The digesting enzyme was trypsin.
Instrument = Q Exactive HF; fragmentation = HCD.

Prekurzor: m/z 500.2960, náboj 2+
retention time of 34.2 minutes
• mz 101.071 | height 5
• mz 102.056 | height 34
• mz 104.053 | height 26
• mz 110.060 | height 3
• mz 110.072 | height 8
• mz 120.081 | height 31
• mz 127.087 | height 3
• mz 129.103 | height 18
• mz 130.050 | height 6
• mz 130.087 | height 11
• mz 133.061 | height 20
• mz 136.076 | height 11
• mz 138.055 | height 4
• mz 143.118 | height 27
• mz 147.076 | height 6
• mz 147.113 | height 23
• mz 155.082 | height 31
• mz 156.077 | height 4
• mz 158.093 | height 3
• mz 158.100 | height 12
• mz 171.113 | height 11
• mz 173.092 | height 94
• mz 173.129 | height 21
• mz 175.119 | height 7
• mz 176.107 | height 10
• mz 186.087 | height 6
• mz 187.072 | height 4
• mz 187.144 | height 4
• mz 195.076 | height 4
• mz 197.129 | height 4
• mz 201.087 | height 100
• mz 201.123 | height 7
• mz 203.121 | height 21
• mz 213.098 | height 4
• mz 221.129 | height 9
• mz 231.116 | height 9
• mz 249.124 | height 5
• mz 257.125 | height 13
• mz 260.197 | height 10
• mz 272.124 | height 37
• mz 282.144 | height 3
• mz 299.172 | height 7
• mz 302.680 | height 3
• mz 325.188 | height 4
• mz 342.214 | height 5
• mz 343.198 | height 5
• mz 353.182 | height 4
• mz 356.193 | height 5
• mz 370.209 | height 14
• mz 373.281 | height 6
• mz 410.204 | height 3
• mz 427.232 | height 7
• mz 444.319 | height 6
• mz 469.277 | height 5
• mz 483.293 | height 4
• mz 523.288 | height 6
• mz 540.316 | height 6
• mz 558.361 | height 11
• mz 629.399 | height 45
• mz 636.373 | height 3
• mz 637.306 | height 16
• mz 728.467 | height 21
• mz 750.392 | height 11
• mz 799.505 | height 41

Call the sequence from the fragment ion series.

Precursor m/z = 500.2960, charge = 2+, neutral mass = 998.577 Da.

y ions: C-terminus first, starting mass water plus a proton (19.018):
y1 147.113: +128.095 = K
y2 260.197: +113.084 = L/I
y3 373.281: +113.084 = L/I
y4 444.319: +71.038 = A
y5 558.361: +114.042 = N
y6 629.399: +71.038 = A
y7 728.467: +99.068 = V
y8 799.505: +71.038 = A
From the last y ion to the intact peptide (MH+): 200.08 = a gap that may be A + E, or C + P (this step gives no order)

The b ladder begins at 1.007 (a proton) and is read from the N-terminus:
b2 201.087: +200.080 = a gap that may be A + E, or C + P (this step gives no order)
b3 272.124: +71.037 = A

From these steps alone: [200.080 Da]AVANALLK. L stands for leucine or isoleucine, which have the same mass.

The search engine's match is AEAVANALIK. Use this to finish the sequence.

200.080: AE, 200.080 by calculation
The whole peptide comes to 998.576 Da, against 998.577 measured.

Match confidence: almost certain
What each peak is:
102.056	E immonium
129.103	y1-H2O
130.087	y1-NH3
143.118	int AV-CO
147.113	y1
158.093	int AN-CO
171.113	int AV
173.092	a2
186.087	int AN
201.087	b2
257.125	int ANA
260.197	y2
272.124	b3
299.172	int NAL
353.182	b4-H2O
356.193	int AVAN
370.209	int ANAL
373.281	y3
444.319	y4
558.361	y5
629.399	y6
728.467	y7
799.505	y8